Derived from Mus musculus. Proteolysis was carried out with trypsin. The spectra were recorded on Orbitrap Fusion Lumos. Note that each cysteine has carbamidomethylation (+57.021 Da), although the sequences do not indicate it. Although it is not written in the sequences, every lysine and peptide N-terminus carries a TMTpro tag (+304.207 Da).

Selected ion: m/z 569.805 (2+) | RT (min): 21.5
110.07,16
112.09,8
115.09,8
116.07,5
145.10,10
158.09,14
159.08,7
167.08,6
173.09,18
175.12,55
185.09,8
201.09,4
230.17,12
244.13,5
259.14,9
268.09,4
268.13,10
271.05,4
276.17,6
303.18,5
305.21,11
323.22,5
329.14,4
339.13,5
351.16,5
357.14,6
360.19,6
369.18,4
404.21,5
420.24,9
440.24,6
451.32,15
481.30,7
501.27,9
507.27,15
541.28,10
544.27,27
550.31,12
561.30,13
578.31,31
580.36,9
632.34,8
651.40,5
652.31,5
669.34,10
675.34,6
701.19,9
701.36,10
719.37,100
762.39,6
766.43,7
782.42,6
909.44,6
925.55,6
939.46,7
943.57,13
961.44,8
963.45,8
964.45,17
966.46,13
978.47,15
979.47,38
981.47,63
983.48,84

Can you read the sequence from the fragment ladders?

The 2+ precursor at m/z 569.805 corresponds to a neutral mass of 1137.595 Da.

y-ion series, C-terminus onward, starting at 19.018 (water plus a proton):
y1 175.12: +156.10 = R
y2 276.17: +101.05 = T
y? 561.30: +285.13 = perhaps E + R, or V + W (order unknown)
y? 632.34: +71.04 = A
y? 719.37: +87.03 = S
Remainder from the last y ion to MH+: 419.23 = possibly D, after taking off the terminal +304.21

b series, reading in from the N-terminus, initial value a proton (1.007):
b1 420.24: +419.23 = possibly D, after taking off the terminal +304.21
b2 507.27: +87.03 = S
b3 578.31: +71.04 = A
b5 762.39: +184.08 = perhaps P + S (order unknown)
MH+ less water exceeds the last b ion by 358.20, corresponding to a gap, not read here

Across the two ladders, b 762.39 to the complement of y 276.17: 101.05 = T

What the steps support is [419.23]SA[184.08]TTR; they leave the rest open.

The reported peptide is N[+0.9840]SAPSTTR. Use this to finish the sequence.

[+304.2071]-N[+0.9840] weighs 419.234, for the gap of 419.23.
PS weighs 184.085, for the gap of 184.08.
The peptide's calculated mass is 1137.595 Da.

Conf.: 0.99
What each peak is: {"y1": 175.12, "y2": 276.17, "y5": 561.30, "y6": 632.34, "y7": 719.37, "y7++": 360.19, "b1": 420.24, "b2": 507.27, "b3": 578.31, "b5": 762.39, "y1-NH3": 158.09, "y2-NH3": 259.14, "y5-NH3": 544.27, "y7-H2O": 701.36, "a3": 550.31, "imm(R-NH3)": 112.09, "whole tag": 305.21}